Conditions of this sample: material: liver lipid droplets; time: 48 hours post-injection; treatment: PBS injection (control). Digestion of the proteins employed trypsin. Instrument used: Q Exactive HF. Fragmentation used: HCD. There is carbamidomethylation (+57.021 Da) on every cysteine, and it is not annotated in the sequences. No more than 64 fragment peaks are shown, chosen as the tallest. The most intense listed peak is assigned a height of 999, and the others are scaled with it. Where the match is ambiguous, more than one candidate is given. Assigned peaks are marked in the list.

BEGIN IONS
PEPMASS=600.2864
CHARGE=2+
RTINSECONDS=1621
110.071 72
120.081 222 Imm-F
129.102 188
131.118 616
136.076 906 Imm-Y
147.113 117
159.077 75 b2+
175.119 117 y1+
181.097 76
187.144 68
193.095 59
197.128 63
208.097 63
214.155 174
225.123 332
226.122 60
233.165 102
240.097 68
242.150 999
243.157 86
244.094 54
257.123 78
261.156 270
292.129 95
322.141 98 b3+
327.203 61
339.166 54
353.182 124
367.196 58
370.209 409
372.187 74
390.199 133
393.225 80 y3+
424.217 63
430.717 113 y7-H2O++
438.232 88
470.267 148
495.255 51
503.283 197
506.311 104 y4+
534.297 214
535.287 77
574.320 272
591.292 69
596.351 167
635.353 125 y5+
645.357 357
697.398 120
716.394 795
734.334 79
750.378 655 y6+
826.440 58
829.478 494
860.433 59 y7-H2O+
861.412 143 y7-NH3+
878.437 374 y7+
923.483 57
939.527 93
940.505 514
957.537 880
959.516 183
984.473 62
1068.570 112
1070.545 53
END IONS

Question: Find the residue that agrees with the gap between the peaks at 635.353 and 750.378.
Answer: The distance between the peaks is 115.025, which fits the residue mass of asparagine (N) with deamidation, 115.027.

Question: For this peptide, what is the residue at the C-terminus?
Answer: Arginine, R.

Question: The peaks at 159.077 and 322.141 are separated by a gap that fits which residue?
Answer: They sit 163.064 apart, and that matches tyrosine (Y) (residue mass 163.063).

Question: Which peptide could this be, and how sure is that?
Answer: TGYQN[Deamidated]ELAFR
Estimated confidence: near certain, 99%
Other contenders: none

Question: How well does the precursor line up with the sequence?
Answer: Since the calculated m/z is 600.2882, the error works out to -3.0 ppm.